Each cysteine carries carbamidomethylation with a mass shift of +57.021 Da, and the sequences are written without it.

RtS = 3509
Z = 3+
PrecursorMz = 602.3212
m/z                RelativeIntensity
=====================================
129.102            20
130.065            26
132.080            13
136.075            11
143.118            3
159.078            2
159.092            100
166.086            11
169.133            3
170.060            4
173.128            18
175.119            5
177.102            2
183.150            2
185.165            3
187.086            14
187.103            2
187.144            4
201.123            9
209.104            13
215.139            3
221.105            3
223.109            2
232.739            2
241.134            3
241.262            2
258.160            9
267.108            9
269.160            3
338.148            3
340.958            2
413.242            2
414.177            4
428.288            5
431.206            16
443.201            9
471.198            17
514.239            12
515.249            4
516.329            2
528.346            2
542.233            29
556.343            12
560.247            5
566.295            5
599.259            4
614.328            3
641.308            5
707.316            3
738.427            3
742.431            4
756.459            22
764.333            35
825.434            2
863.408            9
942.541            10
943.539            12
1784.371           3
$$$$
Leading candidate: SLKVLSGAWVGFEHAGF
Conf.: 0.99
Could also be: none
Modified residues: none
Formula: C86H125N21O22
Matched intensity: 58%
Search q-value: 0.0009
Protein's organism: Homo sapiens
Termini: one end was not made by the enzyme
Residues the ladder does not order: S1-L2, K3-V4, L5-A8, H14-A15
Peak labels:
mz,ion
159.092,Imm-W
764.333,y7
542.233,y5-H2O
756.459,b8
173.128,a2
471.198,internal-GFEH
431.206,y4
209.104,internal-HA
166.086,y1
942.541,b9
863.408,y8
201.123,b2
267.108,internal-EH
560.247,y5
428.288,b4
414.177,internal-FEH
707.316,y6
338.148,internal-EHA
223.109,y2

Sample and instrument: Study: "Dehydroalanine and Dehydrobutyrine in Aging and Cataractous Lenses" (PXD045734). The material is from Homo sapiens. Recorded for this sample: material: lens fiber cells; extract: urea-insoluble fraction; lens region: outer nucleus. Proteolysis: trypsin. Instrument: Q Exactive; fragmentation: HCD.